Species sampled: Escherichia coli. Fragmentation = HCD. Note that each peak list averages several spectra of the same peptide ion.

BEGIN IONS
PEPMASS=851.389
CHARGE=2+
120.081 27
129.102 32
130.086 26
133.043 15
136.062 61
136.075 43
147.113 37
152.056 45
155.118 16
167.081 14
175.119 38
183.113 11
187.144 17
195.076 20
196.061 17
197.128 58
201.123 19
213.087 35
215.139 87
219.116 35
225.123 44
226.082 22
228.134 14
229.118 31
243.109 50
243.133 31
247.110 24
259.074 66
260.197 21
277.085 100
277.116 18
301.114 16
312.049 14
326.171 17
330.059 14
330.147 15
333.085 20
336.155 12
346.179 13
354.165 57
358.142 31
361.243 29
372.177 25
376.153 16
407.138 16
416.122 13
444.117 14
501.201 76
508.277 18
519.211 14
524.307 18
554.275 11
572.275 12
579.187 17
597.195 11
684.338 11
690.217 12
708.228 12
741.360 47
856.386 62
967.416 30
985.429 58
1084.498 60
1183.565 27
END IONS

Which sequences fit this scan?
ELEM(+15.99)VVEN(+0.98)GC(+57.02)YTLK 99%

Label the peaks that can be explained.
129.102 is y1-H2O, 130.086 is y1-NH3, 133.043 is immonium C(cam), 136.075 is immonium Y, 147.113 is y1, 201.123 is int(VE-CO), 215.139 is a2, 219.116 is int(M(+15.99)V-CO), 225.123 is b2-H2O, 229.118 is int(VE), 243.133 is b2, 247.110 is int(M(+15.99)V), 259.074 is int(EM(+15.99)-H2O), 260.197 is y2, 277.085 is int(EM(+15.99)), 333.085 is int(N(+0.98)GC(+57.02)), 346.179 is int(M(+15.99)VV), 354.165 is b3-H2O, 358.142 is int(EM(+15.99)V-H2O), 361.243 is y3, 372.177 is b3, 376.153 is int(EM(+15.99)V), 501.201 is b4-H2O, 519.211 is b4, 524.307 is y4, 554.275 is b5-CH4SO, 684.338 is y5, 741.360 is y6, 856.386 is y7, 967.416 is y8-H2O, 985.429 is y8, 1084.498 is y9, 1183.565 is y10